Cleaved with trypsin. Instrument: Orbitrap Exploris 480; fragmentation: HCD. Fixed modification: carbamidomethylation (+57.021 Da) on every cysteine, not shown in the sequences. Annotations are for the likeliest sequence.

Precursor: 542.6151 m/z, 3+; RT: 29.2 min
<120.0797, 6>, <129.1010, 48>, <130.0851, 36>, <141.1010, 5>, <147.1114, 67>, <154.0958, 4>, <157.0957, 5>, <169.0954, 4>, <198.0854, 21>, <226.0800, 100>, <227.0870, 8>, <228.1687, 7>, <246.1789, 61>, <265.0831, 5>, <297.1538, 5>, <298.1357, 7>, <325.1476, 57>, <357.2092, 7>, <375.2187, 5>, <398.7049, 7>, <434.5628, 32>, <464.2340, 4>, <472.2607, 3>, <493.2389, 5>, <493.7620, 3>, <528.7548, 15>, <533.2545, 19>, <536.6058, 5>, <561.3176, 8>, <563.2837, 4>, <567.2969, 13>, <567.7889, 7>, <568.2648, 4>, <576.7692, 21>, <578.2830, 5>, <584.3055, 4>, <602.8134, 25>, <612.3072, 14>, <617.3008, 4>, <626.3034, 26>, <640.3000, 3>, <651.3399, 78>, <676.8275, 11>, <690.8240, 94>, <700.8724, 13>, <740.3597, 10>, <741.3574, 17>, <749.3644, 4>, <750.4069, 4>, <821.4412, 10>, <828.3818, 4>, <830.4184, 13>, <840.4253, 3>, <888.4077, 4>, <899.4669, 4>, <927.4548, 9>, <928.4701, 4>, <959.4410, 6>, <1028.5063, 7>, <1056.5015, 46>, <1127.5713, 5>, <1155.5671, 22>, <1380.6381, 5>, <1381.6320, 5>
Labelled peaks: y1 +K 147.1114; y2 +V 246.1789; y3 +E 375.2187; y5 +SV 561.3176; y8 +PGD 830.4184; y9^2+ +R 493.7620; y10^2+ +F 567.2969; y11^2+ +A 602.8134; y12^2+ +P 651.3399; y12^3+ 434.5628; y13^2+ +V 700.8724; b2 +QD(-18.01) 226.0800; b3 +V 325.1476; b5 +PA 493.2389; b6 +F 640.3000; b7^2+ +R 398.7049; b10^2+ +PGD 533.2545; b11^2+ +S 576.7692; b12^2+ +V 626.3034; b13 +E 1380.6381; b13^2+ 690.8240; b14^2+ +V 740.3597; y1-H2O 129.1010; y1-NH3 130.0851; y2-H2O 228.1687; y3-H2O 357.2092; b12-H2O^2+ 617.3008; a2 198.0854; a3 297.1538; a6 612.3072; parent-H2O^3+ 536.6058; internal PA-CO 141.1010; internal PA 169.0954; internal PAFR 472.2607; imm(F) 120.0797; b13 M+1 1381.6320
Putative IDs:
* QD(-18.01)VPAFRPGDSVEVK - 90%
Modifications: dehydration on D2; Elemental formula: C72H112N20O23; Monoisotopic mass: 1624.8209 Da; Error: +1.6 ppm; Intensity explained: 78%; Backbone bonds with an ion: 11 of 14; Observed mass: 1624.823 Da; Residues the ladder does not order: Q1-D2, P8-D10